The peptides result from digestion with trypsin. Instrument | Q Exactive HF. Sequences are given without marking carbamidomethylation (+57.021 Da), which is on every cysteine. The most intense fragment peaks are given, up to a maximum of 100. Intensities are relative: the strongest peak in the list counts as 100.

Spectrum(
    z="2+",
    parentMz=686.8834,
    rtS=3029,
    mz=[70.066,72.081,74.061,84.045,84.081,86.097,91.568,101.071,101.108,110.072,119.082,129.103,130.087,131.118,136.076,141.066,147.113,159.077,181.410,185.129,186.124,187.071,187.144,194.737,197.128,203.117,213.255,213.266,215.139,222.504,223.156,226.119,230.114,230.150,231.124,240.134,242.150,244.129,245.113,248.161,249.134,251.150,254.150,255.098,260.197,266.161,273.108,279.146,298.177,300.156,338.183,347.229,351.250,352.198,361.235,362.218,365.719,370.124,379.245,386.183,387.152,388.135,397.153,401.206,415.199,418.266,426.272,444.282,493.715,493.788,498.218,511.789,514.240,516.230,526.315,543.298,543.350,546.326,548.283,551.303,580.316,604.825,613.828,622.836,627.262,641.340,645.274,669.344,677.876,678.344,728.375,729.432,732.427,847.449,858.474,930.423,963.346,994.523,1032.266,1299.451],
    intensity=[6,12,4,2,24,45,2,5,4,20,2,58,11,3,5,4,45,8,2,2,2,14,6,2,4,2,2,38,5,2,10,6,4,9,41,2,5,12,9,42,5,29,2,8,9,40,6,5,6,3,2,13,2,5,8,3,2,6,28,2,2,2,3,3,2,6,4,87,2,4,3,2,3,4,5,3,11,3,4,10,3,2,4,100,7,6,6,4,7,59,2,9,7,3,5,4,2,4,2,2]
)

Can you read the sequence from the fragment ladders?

Precursor m/z 686.8834, charge 2+, neutral mass 1371.752 Da.

The y series is read from the C-terminus and starts from water plus a proton (19.018):
y1 147.113: +128.095 = K
y2 260.197: +113.084 = L/I
y3 347.229: +87.032 = S
y4 418.266: +71.037 = A
y5 546.326: +128.060 = Q
y7 732.427: +186.101 = maybe S + V; order not shown
y8 847.449: +115.022 = D
y9 994.523: +147.074 = F
Subtracting the last y ion from MH+: 378.24 = an open gap

b series, reading in from the N-terminus, initial value a proton (1.007):
b2 266.161: +265.154 = maybe H + K; order not shown
b3 379.245: +113.084 = L/I
b4 526.315: +147.070 = F
b5 641.340: +115.025 = D
b6 728.375: +87.035 = S

b 728.375 plus y 546.326 differs from the neutral mass plus two protons by 99.07 = V

Result: (265.154 Da)LFDSVQASLK, incomplete where a mass is shown. L = Leu or Ile.

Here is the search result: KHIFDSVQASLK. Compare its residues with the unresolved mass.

265.154: KH, 265.154 by calculation
The whole peptide comes to 1371.751 Da, against 1371.752 measured.

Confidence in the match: 99%
Ion assignments: 622.836 y11(2+) | 129.103 y1-H2O | 147.113 y1 | 86.097 L/I immonium | 266.161 b2 | 379.245 b3 | 84.081 K-NH3 immonium | 110.072 H immonium | 347.229 y3 | 72.081 V immonium | 130.087 y1-NH3 | 260.197 y2 | 361.235 b3-H2O | 732.427 y7 | 677.876 precursor-H2O(2+) | 418.266 y4 | 641.340 b5 | 249.134 b2-NH3 | 526.315 b4 | 101.071 Q immonium | 101.108 a1 | 613.828 b11(2+) | 548.283 b10-H2O(2+) | 994.523 y9 | 362.218 b3-NH3 | 546.326 y5 | 847.449 y8 | 728.375 b6 | 351.250 a3 | 604.825 b11-H2O(2+) | 84.045 Q-NH3 immonium